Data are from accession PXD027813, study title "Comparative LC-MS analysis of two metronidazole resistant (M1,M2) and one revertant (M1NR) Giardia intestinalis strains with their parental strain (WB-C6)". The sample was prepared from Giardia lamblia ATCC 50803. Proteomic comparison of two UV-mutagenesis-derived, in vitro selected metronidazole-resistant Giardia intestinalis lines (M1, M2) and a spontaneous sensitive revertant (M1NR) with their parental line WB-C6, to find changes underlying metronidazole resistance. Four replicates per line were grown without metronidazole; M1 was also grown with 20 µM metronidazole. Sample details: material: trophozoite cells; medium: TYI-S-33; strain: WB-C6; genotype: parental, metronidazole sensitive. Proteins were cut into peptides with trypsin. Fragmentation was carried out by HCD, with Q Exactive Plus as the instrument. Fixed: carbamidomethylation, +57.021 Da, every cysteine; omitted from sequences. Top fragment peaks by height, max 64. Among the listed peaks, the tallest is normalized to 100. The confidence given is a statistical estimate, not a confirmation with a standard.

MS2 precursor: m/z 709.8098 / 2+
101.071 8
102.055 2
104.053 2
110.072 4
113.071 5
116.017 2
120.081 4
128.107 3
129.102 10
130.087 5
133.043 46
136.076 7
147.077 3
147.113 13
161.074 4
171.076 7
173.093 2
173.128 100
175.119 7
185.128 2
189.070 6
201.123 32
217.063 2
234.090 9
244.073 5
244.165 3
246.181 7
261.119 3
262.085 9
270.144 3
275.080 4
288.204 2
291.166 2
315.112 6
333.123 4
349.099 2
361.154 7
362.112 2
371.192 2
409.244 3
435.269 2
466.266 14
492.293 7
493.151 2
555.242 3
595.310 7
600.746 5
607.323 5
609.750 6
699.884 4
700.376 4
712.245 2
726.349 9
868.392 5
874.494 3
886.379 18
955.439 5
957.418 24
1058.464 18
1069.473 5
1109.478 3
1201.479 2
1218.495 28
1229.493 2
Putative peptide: TVCTACMEGYVK
Probability: 99%
Formula: C58H95N15O20S3 | Theoretical neutral mass: 1417.6040 Da | Precursor mass error: +0.7 ppm | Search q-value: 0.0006 | Species: Giardia intestinalis | Neutral mass: 1417.605 Da | Cleavage: one end was not made by the enzyme | Order not shown by the fragments: T1-V2
Fragment annotation: 147.11 [y1 +K], 246.18 [y2 +V], 409.24 [y3 +Y], 466.27 [y4 +G], 595.31 [y5 +E], 726.35 [y6 +M], 886.38 [y7 +C], 957.42 [y8 +A], 1058.46 [y9 +T], 1218.50 [y10 +C], 609.75 [y10(2+)], 201.12 [b2 +TV], 361.15 [b3 +C], 129.10 [y1-H2O], 130.09 [y1-NH3], 600.75 [y10-H2O(2+)], 173.13 [a2], 173.09 [internal TA], 234.09 [internal CT-CO], 244.07 [internal CT-H2O], 262.09 [internal CT], 315.11 [internal CTA-H2O], 333.12 [internal CTA], 493.15 [internal CTAC], 102.06 [Imm-E], 104.05 [Imm-M], 133.04 [Imm-C(cam)], 136.08 [Imm-Y]